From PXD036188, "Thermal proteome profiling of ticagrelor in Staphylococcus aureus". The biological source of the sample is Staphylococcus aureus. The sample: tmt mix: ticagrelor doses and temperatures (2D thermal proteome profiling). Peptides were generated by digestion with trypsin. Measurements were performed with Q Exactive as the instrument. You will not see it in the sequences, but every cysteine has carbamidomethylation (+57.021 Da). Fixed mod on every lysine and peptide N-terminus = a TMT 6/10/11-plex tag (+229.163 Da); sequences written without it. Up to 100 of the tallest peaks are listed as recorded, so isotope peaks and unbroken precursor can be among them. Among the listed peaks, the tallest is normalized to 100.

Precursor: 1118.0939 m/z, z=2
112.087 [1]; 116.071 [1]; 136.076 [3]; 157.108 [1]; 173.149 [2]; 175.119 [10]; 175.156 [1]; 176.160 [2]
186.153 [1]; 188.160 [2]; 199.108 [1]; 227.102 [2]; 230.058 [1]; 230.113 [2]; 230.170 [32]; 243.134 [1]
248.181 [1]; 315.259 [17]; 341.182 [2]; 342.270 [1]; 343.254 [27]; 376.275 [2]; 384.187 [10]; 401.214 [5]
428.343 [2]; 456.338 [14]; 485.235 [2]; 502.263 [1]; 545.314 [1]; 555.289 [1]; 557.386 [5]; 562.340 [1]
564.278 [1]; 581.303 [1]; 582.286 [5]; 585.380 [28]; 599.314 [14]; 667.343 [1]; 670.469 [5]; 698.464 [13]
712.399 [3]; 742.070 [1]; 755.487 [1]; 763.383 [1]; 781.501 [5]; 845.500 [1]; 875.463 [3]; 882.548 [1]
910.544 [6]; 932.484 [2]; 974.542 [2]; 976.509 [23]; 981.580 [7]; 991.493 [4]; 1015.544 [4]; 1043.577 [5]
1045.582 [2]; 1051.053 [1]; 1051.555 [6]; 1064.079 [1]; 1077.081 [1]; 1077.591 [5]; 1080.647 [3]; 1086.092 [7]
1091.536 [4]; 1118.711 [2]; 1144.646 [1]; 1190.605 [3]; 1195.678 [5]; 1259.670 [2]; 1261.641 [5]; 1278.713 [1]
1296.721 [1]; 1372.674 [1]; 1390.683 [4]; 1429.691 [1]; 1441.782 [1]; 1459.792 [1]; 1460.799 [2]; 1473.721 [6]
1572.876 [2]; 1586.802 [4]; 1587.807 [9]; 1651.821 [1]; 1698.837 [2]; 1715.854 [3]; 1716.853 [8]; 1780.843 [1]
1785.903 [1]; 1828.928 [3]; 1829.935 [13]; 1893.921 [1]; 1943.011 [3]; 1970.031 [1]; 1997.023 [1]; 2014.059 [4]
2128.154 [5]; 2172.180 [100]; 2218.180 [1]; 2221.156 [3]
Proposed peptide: ILELM(+15.99)EAVDTYIPTPER [99%]
PTMs: oxidation on M5
Chemical formula: C97[13C]4H164N21[15N]O32S
Share of listed intensity explained: 58%
Bonds covered: 15 of 16
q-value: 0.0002
Source protein: Elongation factor Tu (tuf, P64028)
Residues: 189-205
Precursor neutral mass: 2234.173 Da
Peak assignments: 112.087: imm(R-NH3), 136.076: imm(Y), 157.108: y1-H2O, 175.119: y1, 199.108: PT internal, 227.102: PE internal, 230.170: intact tag, 243.134: LE internal, 315.259: a1, 343.254: b1, 384.187: y3-NH3, 401.214: y3, 428.343: a2, 456.338: b2, 485.235: y4-NH3, 502.263: y4, 557.386: a3, 581.303: y5-H2O, 582.286: y5-NH3, 585.380: b3, 599.314: y5, 670.469: a4, 698.464: b4, 712.399: y6, 781.501: b5-CH4SO, 845.500: b5, 875.463: y7, 910.544: b6-CH4SO, 974.542: b6, 976.509: y8, 981.580: b7-CH4SO, 1045.582: b7, 1080.647: b8-CH4SO, 1086.092: parent-CH4SO(2+), 1091.536: y9, 1144.646: b8, 1190.605: y10, 1195.678: b9-CH4SO, 1259.670: b9, 1261.641: y11, 1296.721: b10-CH4SO, 1372.674: y12-H2O, 1390.683: y12, 1459.792: b11-CH4SO, 1473.721: y13-CH4SO, 1572.876: b12-CH4SO, 1586.802: y14-CH4SO, 1715.854: y15-CH4SO, 1828.928: y16-CH4SO